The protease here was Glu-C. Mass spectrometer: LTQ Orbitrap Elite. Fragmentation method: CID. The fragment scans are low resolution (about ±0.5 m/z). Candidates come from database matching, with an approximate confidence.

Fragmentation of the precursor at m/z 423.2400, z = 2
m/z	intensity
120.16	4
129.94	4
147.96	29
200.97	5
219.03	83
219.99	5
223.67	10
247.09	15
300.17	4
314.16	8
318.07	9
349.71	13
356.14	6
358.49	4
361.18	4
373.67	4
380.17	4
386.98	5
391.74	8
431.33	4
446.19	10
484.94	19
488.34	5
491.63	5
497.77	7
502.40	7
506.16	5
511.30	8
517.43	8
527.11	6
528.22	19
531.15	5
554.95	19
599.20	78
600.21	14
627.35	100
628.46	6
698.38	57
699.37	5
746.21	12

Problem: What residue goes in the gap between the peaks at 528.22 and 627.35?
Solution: The peaks are 99.13 apart, matching valine (V) with residue mass 99.07.

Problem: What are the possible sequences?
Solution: KSAQLVAE [99%]

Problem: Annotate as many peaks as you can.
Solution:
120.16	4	?
129.94	4	y1-H2O
147.96	29	y1
200.97	5	y2-H2O
219.03	83	y2
219.99	5	?
223.67	10	?
247.09	15	?
300.17	4	y3-H2O
314.16	8	?
318.07	9	y3
349.71	13	b7 2+
356.14	6	?
358.49	4	?
361.18	4	?
373.67	4	?
380.17	4	?
386.98	5	?
391.74	8	?
431.33	4	y4
446.19	10	?
484.94	19	?
488.34	5	?
491.63	5	?
497.77	7	?
502.40	7	?
506.16	5	?
511.30	8	b5-NH3
517.43	8	?
527.11	6	?
528.22	19	b5
531.15	5	?
554.95	19	?
599.20	78	?
600.21	14	?
627.35	100	b6
628.46	6	b6 iso1
698.38	57	b7
699.37	5	?
746.21	12	?

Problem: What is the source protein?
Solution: Putative glycine--tRNA ligase (grs1, Q10179), residues 453 to 460.